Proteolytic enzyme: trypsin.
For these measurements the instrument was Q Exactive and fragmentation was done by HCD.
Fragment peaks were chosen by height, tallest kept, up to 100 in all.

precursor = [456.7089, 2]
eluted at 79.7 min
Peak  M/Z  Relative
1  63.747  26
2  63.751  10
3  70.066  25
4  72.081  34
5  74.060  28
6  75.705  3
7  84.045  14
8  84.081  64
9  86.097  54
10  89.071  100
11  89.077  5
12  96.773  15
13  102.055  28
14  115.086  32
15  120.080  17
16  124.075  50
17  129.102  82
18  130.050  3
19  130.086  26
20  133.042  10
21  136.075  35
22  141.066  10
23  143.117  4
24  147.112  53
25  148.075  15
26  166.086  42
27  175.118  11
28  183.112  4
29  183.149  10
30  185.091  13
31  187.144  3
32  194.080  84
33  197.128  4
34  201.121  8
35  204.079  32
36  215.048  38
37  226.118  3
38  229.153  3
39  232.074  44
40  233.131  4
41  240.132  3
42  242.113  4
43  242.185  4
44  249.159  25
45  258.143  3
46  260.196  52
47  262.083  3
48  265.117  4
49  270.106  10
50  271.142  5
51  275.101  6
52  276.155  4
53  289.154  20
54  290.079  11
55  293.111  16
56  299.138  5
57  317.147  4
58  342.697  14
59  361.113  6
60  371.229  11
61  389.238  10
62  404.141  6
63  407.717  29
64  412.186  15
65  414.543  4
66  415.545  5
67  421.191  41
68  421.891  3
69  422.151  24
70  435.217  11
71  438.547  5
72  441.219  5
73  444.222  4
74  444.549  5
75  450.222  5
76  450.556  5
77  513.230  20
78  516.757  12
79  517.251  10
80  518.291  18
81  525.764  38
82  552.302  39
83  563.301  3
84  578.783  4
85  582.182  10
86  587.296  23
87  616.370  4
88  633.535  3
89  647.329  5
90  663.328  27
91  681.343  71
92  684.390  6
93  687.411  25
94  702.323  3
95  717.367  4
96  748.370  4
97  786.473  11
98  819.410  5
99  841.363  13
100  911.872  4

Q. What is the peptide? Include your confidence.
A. AC(cam)EYEIK
Confidence: 0.99

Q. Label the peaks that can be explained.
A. 147.112 [y(1)] | 260.196 [y(2)] | 389.238 [y(3)] | 552.302 [y(4)] | 681.343 [y(5)] | 421.191 [y(6)^2] | 232.074 [b(2)] | 361.113 [b(3)] | 129.102 [y(1)-18] | 130.086 [y(1)-17] | 242.185 [y(2)-18] | 371.229 [y(3)-18] | 663.328 [y(5)-18] | 412.186 [y(6)-18^2] | 204.079 [a(2)] | 404.141 [int. EYE-18] | 422.151 [int. EYE] | 582.182 [int. C(cam)EYE] | 84.045 [imm E-18] | 84.081 [imm K-17] | 86.097 [imm L/I] | 102.055 [imm E] | 133.042 [imm C(cam)] | 136.075 [imm Y]

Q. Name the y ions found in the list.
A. y1, y2, y3, y4, y5 and y6.